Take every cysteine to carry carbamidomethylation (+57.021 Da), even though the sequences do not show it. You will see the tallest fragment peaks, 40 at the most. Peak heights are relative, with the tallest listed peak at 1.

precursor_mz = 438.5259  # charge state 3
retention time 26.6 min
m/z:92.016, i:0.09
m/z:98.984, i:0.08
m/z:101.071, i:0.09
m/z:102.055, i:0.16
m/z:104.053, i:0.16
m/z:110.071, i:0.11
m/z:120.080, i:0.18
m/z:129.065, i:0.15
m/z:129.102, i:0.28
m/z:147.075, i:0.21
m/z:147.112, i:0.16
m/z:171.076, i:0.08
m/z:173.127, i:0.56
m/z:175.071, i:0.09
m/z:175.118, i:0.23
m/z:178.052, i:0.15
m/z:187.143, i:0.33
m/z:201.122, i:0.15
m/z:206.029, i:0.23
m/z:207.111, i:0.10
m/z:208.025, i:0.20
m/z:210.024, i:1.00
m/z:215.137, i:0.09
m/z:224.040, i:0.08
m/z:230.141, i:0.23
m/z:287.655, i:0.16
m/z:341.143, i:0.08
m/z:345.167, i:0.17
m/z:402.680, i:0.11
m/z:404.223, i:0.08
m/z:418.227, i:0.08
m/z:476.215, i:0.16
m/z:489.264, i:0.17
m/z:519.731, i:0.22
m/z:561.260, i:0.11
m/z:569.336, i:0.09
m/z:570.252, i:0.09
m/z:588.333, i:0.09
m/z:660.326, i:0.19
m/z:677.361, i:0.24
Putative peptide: SSTSFDDDAGRR (firm)
Formula: C51H80N18O23
Calculated monoisotopic mass: 1312.5644 Da
Neutral mass: 1312.556 Da
Annotated peaks:
m/z 120.080: immonium F
m/z 147.075: a(2)
m/z 175.071: b(2)
m/z 175.118: y(1)
m/z 230.141: y(4)^2
m/z 287.655: y(5)^2
m/z 345.167: y(6)^2
m/z 402.680: y(7)^2
m/z 476.215: y(8)^2
m/z 519.731: y(9)^2
m/z 570.252: y(10)^2

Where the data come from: Experimental condition: organism: Rattus norvegicus. Digestion: trypsin. Precursors were fragmented using HCD; instrument: Q Exactive.